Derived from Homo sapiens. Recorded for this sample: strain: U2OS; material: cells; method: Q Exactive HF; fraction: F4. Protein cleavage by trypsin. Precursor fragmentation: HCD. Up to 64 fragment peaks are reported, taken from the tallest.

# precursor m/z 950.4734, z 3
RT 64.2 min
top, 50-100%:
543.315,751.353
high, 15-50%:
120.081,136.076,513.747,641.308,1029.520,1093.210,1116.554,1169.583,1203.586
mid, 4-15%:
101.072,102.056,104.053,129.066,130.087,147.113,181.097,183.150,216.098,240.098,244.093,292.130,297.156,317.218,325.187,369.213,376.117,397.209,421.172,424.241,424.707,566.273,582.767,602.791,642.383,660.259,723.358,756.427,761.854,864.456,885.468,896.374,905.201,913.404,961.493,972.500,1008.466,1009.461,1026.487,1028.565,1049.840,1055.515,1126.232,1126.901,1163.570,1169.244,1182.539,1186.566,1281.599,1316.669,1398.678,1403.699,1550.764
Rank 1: TNNTNDGPVISSVFSLSSGSENVPEGIK (90%)
Molecular formula: C120H193N33O47
Calculated mass: 2848.3727 Da
Intensity explained: 51%
Cleavages seen: 17 of 27
From protein: Zinc finger protein 518B (ZNF518B, Q9C0D4)
Neutral mass: 2848.398 Da
Stretches of unproven order: T1-N2, N3-D6, G7-V9, S11-V13, P24-E25, G26-I27
Peak annotations: 543.315 y5; 1203.586 y12; 1029.520 y10; 1116.554 y11; 120.081 immonium F; 972.500 y9; 147.113 y1; 913.404 b9; 1026.487 b10; 216.098 b2; 1009.461 b10-NH3; 1182.539 b12-H2O; 1281.599 b13-H2O; 756.427 y7; 896.374 b9-NH3; 1550.764 y15; 660.259 b6; 885.468 y8; 130.087 y1-NH3; 317.218 y3; 642.383 y6; 244.093 internal-EN; 1316.669 y13; 1008.466 b10-H2O; 102.056 immonium E; 397.209 internal-PEGI; 1186.566 y12-NH3; 1403.699 y14